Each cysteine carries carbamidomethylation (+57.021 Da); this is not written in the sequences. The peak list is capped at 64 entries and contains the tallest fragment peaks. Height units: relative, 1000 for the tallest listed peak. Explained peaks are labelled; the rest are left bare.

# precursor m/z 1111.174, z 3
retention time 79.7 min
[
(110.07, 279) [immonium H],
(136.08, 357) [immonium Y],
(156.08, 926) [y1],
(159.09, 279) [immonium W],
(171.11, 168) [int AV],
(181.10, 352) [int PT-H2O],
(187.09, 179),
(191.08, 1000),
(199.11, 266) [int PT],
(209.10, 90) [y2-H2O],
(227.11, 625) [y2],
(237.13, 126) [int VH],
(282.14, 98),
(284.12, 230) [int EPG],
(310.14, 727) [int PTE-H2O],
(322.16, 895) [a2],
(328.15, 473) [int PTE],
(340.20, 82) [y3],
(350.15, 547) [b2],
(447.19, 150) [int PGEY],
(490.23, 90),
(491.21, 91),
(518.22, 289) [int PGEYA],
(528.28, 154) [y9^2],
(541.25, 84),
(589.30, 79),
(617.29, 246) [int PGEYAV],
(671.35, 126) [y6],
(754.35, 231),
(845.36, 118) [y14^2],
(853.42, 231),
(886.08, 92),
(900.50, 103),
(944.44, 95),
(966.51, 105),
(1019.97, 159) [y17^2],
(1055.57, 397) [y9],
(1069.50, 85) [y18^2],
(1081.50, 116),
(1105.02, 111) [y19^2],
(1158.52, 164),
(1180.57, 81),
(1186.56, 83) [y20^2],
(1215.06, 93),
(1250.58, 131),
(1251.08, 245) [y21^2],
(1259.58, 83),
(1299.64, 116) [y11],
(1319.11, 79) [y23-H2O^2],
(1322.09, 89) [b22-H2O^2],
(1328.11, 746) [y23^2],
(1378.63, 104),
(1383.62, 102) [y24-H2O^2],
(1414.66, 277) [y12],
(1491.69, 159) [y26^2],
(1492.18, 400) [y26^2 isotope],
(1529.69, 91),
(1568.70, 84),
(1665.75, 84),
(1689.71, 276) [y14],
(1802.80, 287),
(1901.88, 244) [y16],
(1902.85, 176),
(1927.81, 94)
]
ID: YWPTEPGEYAVHVICDDEDIRDSPFIAH - 99%
Mods: only the fixed ones
Chemical formula: C150H211N37O48S
Theoretical neutral mass: 3330.4928 Da
From protein: Filamin-C (FLNC, Q14315)
Location: 630-657
Taxon: Homo sapiens
Residues the ladder does not order: Y1-W2, P3-E5, P6-G7, V13-I14, C15-D16, E18-D19, I20-D22, S23-F25

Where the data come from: The sample was obtained from Homo sapiens. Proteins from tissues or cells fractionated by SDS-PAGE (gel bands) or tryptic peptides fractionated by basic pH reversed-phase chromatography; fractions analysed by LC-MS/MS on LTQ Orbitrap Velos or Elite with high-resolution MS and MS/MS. Recorded for this sample: clinical group: histologically normal; time: adult; material: colon; extract: basic reversed-phase peptide fractionation; method: basic reversed-phase fractionation, LTQ Orbitrap Elite; fraction: 11. Ion dissociation was performed by HCD.